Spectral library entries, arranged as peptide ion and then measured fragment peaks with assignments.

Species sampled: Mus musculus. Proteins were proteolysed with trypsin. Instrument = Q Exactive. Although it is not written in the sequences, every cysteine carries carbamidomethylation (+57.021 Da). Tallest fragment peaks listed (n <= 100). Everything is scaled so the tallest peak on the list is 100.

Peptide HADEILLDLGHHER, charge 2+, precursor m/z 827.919
mz 115.086 intensity 5
mz 116.071 intensity 6
mz 120.081 intensity 7
mz 129.102 intensity 30
mz 130.086 intensity 10
mz 136.076 intensity 8
mz 138.055 intensity 9
mz 143.118 intensity 37
mz 147.113 intensity 11
mz 167.082 intensity 6
mz 171.113 intensity 64
mz 175.120 intensity 47 = y1
mz 181.109 intensity 21 = a2
mz 195.077 intensity 6
mz 199.072 intensity 9
mz 199.108 intensity 10
mz 204.135 intensity 11
mz 209.104 intensity 53 = b2
mz 212.103 intensity 25
mz 226.118 intensity 8
mz 263.070 intensity 74
mz 270.108 intensity 26
mz 285.156 intensity 32
mz 306.120 intensity 11 = b3-H2O
mz 317.219 intensity 11
mz 324.131 intensity 14 = b3
mz 334.106 intensity 39
mz 345.225 intensity 11
mz 353.145 intensity 9
mz 357.213 intensity 10
mz 366.177 intensity 27
mz 375.224 intensity 10
mz 390.166 intensity 26
mz 404.253 intensity 21
mz 417.142 intensity 25
mz 441.219 intensity 8 = y3
mz 453.173 intensity 32 = b4
mz 481.206 intensity 10
mz 489.233 intensity 8
mz 531.188 intensity 13
mz 538.259 intensity 10
mz 541.351 intensity 87
mz 547.221 intensity 9
mz 556.231 intensity 9
mz 566.258 intensity 28 = b5
mz 574.251 intensity 23
mz 635.352 intensity 43
mz 636.334 intensity 10
mz 661.786 intensity 9
mz 670.385 intensity 52
mz 673.318 intensity 14
mz 679.334 intensity 14 = b6
mz 685.843 intensity 81
mz 695.668 intensity 27
mz 714.331 intensity 42
mz 742.857 intensity 14
mz 748.390 intensity 52 = y6
mz 749.382 intensity 11
mz 769.452 intensity 41
mz 770.467 intensity 14
mz 795.441 intensity 11
mz 819.421 intensity 100 = precursor-NH3^2
mz 839.328 intensity 10
mz 840.490 intensity 56
mz 863.421 intensity 15 = y7
mz 864.403 intensity 11
mz 887.378 intensity 11
mz 907.465 intensity 10 = b8
mz 918.504 intensity 12
mz 955.515 intensity 45
mz 976.512 intensity 26 = y8
mz 1089.583 intensity 24 = y9
mz 1115.551 intensity 12
mz 1172.575 intensity 85
mz 1219.600 intensity 27
mz 1273.624 intensity 41
mz 1370.682 intensity 48
mz 1446.741 intensity 26 = y12
P(correct): 99%

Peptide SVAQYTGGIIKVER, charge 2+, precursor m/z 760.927
mz 110.072 intensity 25
mz 120.081 intensity 50
mz 129.102 intensity 49
mz 130.087 intensity 9
mz 136.076 intensity 32 = Y immonium
mz 143.118 intensity 7
mz 147.113 intensity 28
mz 159.093 intensity 7
mz 159.113 intensity 83 = a2
mz 171.076 intensity 6
mz 175.119 intensity 53 = y1
mz 183.077 intensity 19
mz 187.108 intensity 85 = b2
mz 200.103 intensity 49 = internal AQ
mz 214.118 intensity 6
mz 215.139 intensity 10
mz 219.149 intensity 24
mz 247.146 intensity 7
mz 258.146 intensity 11 = b3
mz 260.196 intensity 11
mz 264.136 intensity 8
mz 275.172 intensity 12
mz 286.142 intensity 9
mz 304.161 intensity 9 = y2
mz 341.220 intensity 7 = internal GGII
mz 362.171 intensity 11
mz 386.204 intensity 13 = b4
mz 531.325 intensity 12 = y4
mz 568.831 intensity 9
mz 623.842 intensity 13 = y11-NH3^2
mz 632.362 intensity 8 = y11^2
mz 644.405 intensity 20 = y5
mz 667.873 intensity 24 = y12^2
mz 814.507 intensity 8 = y7
mz 871.543 intensity 51 = y8
mz 872.534 intensity 13
mz 955.555 intensity 8 = y9-NH3
mz 972.584 intensity 100 = y9
mz 1060.454 intensity 20
mz 1135.654 intensity 65 = y10
mz 1263.538 intensity 31
mz 1264.706 intensity 10
mz 1334.720 intensity 9 = y12
mz 1335.732 intensity 13 = y12 M+1
P(correct): 99%